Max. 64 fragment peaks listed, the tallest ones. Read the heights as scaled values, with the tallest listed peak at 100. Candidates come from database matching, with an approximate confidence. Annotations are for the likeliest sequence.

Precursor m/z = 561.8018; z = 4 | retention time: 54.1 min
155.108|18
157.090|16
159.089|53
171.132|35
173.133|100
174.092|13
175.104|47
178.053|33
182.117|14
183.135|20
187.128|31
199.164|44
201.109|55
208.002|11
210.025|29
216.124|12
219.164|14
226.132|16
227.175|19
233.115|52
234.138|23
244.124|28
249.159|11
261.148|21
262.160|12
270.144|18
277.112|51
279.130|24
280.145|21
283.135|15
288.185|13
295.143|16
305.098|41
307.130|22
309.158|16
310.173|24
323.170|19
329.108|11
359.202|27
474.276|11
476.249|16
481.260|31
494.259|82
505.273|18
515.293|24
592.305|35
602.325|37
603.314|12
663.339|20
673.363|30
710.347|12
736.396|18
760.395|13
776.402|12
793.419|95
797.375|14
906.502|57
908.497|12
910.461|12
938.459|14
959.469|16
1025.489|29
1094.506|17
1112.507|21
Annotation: {"270.14": "b3-H2O", "476.25": "y4-H2O", "494.26": "y4", "602.33": "y11-H2O^2", "736.40": "y6", "793.42": "y7", "906.50": "y8", "910.46": "b8"}
Possible peptides:
* LSSSIVH(cam)EIDSILGNKPYSK: outside chance
* LSSSIVHE(cam)IDSILGNKPYSK: outside chance
The fragments leave the site open.
Observed mass: 2243.178 Da

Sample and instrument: Organism(s): Mus musculus. Brain homogenate, CHAPS-solubilised, anti-Kv1.2 immunoprecipitation; proteins stacked in gel, reduced, alkylated, trypsin/LysC digested; nanoLC (Ultimate 3000) on Q Exactive. Conditions of this sample: extract: anti-Kv1.2 immunoprecipitate (CHAPS-solubilised). enzyme=trypsin. Measurements were performed with Q Exactive as the instrument.